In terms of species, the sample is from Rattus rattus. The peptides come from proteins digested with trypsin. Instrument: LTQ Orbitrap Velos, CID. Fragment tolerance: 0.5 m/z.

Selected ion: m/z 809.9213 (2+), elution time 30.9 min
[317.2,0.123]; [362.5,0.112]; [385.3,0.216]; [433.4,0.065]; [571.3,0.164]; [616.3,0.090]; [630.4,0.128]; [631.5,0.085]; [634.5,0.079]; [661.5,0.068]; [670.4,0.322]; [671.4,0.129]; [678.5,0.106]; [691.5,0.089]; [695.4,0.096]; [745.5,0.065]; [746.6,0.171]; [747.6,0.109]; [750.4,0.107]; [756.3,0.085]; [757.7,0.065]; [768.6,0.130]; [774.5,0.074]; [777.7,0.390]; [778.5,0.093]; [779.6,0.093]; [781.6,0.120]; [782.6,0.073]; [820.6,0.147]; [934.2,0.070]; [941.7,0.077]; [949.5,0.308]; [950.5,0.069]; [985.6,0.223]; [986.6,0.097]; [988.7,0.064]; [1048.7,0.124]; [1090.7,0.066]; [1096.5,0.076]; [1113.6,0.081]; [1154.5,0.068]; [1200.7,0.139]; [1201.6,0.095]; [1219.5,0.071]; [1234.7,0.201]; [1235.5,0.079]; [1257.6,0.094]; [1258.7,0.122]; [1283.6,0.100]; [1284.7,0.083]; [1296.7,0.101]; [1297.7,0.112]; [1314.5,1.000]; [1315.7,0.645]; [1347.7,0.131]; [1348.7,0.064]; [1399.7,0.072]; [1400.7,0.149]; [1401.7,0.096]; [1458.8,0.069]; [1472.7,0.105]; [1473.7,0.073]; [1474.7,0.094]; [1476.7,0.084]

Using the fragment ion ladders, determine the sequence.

The neutral mass of the precursor (m/z 809.9213, 2+) is 1617.828 Da.

y ladder, read from the C-terminal end, beginning with water plus a proton (19.018):
y 385.3: +366.3 = unidentified residues
y 571.3: +186.0 = tentatively W, or A + D, or E + G, or S + V, order unknown
y 670.4: +99.1 = V
y 985.6: +315.2 = tentatively E + W, order unknown
y 1113.6: +128.0 = Q
y 1200.7: +87.1 = S
y 1257.6: +56.9 = G
Taking the last y ion from MH+ leaves 361.2 = G with the terminal +304.21

b ions read from the N-terminal end; the starting point is a proton (1.007):
b 634.5: +633.5 = unidentified residues
b 691.5: +57.0 = G
b 820.6: +129.1 = E
b 949.5: +128.9 = E
b 1048.7: +99.2 = V
b 1234.7: +186.0 = tentatively W, or A + D, or E + G, or S + V, order unknown
b 1347.7: +113.0 = L/I
What is left from the last b ion to MH+ less water: 253.1 = tentatively P + R, order unknown

What the steps support is (+304.21)-GGSQGEEV[186.0 Da]L[253.1 Da]; they leave the rest open. L = Leu or Ile.

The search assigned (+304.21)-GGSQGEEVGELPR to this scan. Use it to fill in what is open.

186.0: GE, 186.064 by calculation
253.1: PR, 253.154 by calculation
The peptide's calculated mass is 1617.827 Da.

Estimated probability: 99%
Matched peaks: y6 670.4, b7 949.5, y9 985.6, y3 385.3, b10 1234.7, y5 571.3, b6 820.6, y11 1200.7, b11 1347.7, y6 M+1 671.4, b8 1048.7, y9 M+1 986.6, y11 M+1 1201.6, y12 1257.6, b4-H2O 616.3, b5 691.5, y10 1113.6, b4 634.5, b10 M+1 1235.5, y10-NH3 1096.5, b7 M+1 950.5, b11 M+1 1348.7